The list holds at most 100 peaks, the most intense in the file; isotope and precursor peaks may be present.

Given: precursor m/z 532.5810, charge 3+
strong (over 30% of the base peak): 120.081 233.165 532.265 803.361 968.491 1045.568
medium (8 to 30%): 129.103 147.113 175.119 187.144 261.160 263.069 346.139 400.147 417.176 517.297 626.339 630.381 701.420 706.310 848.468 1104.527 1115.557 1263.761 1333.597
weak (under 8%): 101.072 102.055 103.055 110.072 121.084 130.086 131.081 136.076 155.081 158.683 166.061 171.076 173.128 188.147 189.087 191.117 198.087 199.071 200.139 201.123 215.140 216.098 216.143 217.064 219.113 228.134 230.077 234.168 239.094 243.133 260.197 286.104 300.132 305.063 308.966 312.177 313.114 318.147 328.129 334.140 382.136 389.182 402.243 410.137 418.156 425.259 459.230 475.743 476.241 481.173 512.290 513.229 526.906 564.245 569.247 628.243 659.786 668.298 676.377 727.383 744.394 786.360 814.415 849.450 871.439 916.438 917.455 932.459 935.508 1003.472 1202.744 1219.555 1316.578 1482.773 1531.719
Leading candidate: M(ox)DFAFPGSTNSLHR, 99%
PTMs: oxidation on M1; Molecular formula: C69H102N20O22S; Theoretical neutral mass: 1594.7198 Da; Precursor error: +0.8 ppm; Explained intensity: 33%; Bonds covered: 12 of 13; Taxon: Homo sapiens; Residues whose order the peaks leave open: M1-D2
Marked peaks: 175.119 is y1, 312.177 is y2, 425.259 is y3, 512.290 is y4, 626.339 is y5, 727.383 is y6, 814.415 is y7, 871.439 is y8, 968.491 is y9, 1115.557 is y10, 263.069 is b2, 410.137 is b3, 481.173 is b4, 628.243 is b5, 475.743 is y9-H2O²⁺, 476.241 is y9-NH3²⁺, 199.071 is b2-CH4SO, 346.139 is b3-CH4SO, 417.176 is b4-CH4SO, 564.245 is b5-CH4SO, 526.906 is prec-NH3³⁺, 334.140 is internal DFA, 389.182 is internal FPGS, 110.072 is imm(H), 120.081 is imm(F), 121.084 is imm(F) 13C

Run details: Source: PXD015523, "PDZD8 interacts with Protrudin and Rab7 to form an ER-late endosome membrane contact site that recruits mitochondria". Taxon: Homo sapiens. Sample details: strain: HCT116; material: cells; treatment: DSP crosslinking; extract: immunoprecipitation, on-bead tryptic digest. Proteolytic enzyme: trypsin. Source instrument: Q Exactive Plus. Fragment peaks have been charge-reduced to 1+ wherever their charge could be determined.